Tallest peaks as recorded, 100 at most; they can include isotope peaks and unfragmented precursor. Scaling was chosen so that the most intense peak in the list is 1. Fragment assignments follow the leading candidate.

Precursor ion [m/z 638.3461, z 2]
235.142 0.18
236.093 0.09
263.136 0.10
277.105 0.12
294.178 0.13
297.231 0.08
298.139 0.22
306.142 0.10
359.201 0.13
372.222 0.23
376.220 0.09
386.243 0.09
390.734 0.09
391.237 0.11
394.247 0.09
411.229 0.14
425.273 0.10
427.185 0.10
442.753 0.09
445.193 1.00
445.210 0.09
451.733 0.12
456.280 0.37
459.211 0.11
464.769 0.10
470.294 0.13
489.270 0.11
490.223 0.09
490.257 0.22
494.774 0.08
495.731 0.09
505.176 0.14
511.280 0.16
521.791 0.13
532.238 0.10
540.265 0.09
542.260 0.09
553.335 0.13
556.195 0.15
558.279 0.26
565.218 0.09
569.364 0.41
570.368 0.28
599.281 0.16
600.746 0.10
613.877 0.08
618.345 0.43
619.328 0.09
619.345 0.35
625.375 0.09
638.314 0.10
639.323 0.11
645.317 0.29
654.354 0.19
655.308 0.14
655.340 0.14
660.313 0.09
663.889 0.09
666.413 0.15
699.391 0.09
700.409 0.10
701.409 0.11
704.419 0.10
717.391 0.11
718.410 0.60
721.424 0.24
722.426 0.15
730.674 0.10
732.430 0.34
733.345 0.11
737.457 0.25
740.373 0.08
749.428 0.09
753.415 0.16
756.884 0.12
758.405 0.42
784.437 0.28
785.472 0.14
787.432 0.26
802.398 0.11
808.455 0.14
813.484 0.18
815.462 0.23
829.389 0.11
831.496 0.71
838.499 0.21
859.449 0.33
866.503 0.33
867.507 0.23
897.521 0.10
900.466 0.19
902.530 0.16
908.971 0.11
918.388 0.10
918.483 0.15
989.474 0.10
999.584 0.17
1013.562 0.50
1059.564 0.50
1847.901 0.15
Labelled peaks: [(277.105, "y2"), (445.193, "y4"), (558.279, "y5"), (900.466, "y8"), (1013.562, "y9"), (263.136, "b2"), (376.220, "b3"), (718.410, "b6"), (831.496, "b7"), (464.769, "b8²⁺"), (999.584, "b9"), (427.185, "y4-H2O"), (540.265, "y5-H2O"), (700.409, "b6-H2O"), (813.484, "b7-H2O"), (235.142, "a2"), (298.139, "internal PAE"), (456.280, "internal LDKV")]
Interpretation: VYLDKVLPAEE, 99%
Modified residues: none | Monoisotopic mass: 1274.6758 Da | Precursor mass error: +1.4 ppm | Explained intensity: 28% | Bonds covered: 6 of 10 | Measured neutral mass: 1274.678 Da | Residues the ladder does not order: V1-Y2, D4-V6

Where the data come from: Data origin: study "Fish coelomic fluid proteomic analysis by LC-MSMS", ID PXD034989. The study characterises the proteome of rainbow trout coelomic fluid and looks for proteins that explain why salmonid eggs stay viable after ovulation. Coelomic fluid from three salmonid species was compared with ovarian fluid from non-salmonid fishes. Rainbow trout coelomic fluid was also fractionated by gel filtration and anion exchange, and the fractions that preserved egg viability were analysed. Digested with trypsin. Source instrument: timsTOF Pro.